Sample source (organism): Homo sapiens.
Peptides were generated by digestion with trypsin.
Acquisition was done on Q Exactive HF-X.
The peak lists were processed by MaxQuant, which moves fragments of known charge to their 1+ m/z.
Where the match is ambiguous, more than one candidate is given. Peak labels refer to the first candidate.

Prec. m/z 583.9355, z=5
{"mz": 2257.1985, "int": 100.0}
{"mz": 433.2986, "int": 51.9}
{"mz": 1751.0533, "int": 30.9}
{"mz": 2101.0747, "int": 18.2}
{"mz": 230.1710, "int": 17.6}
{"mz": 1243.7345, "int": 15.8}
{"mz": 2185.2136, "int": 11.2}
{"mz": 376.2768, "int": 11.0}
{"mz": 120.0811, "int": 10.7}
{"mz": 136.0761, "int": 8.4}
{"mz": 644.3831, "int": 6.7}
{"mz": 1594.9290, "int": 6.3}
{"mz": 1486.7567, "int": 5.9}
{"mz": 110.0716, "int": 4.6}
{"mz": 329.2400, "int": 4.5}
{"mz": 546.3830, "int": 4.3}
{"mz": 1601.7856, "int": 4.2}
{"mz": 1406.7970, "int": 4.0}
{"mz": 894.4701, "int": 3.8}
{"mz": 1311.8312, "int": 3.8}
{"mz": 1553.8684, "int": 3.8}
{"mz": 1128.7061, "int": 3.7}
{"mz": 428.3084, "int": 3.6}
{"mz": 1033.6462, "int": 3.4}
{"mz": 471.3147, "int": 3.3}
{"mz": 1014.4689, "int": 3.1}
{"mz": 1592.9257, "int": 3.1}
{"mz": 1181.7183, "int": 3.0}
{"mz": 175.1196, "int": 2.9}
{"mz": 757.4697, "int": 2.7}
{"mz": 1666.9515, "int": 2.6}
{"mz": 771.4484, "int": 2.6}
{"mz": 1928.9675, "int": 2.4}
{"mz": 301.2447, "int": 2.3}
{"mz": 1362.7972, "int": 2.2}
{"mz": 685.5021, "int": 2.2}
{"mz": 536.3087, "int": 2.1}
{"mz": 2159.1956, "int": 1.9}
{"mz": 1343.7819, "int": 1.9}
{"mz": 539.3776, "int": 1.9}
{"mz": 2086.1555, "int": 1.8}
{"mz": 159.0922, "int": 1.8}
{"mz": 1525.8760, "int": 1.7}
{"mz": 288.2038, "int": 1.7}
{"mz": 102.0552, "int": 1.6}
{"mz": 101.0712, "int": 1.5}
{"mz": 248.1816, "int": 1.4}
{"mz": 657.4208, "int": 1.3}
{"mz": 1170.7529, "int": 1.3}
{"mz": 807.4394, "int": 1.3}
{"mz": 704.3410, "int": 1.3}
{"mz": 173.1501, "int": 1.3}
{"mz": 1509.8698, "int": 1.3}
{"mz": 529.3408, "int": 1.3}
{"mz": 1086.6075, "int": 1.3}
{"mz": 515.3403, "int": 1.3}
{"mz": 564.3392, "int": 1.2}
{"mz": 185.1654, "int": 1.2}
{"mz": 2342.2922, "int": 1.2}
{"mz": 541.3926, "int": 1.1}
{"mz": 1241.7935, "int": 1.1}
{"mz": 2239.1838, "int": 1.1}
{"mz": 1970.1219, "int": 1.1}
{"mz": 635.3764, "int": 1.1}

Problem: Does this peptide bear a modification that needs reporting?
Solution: Yes, record a TMT 6/10/11-plex tag on the N-terminus, a TMT 6/10/11-plex tag on K6 and a TMT 6/10/11-plex tag on K19.

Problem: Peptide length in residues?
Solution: A total of 19 residues.

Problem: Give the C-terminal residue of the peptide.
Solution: K, lysine.

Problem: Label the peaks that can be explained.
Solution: 376.2768 (y1 +K[TMT6plex]), 433.2986 (y2 +G), 546.3830 (y3 +L), 1362.7972 (y10), 1509.8698 (y11 +F), 329.2400 (b1 +[TMT6plex]-V), 428.3084 (b2 +V), 541.3926 (b3 +L), 771.4484 (b5 +DD), 1128.7061 (b6 +K[TMT6plex]), 1243.7345 (b7 +D), 1406.7970 (b8 +Y), 1553.8684 (b9 +F), 1666.9515 (b10 +L), 1970.1219 (b12 +FR), 2257.1985 (b15 +DGD), 757.4697 (y5-NH3), 2239.1838 (b15-H2O), 301.2447 (a1), 1525.8760 (a9), 120.0811 (imm F), 136.0761 (imm Y), 230.1710 (intact tag)

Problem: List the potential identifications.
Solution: [TMT6plex]-VVLDDK[TMT6plex]DYFLFRDGDILGK[TMT6plex] [0.99]

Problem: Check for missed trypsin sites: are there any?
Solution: 2, namely after K6 and R12.

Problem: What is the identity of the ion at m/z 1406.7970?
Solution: At m/z 1406.7970 the ion is b8, which denotes the first 8 residues (VVLDDKDY), charge 1+.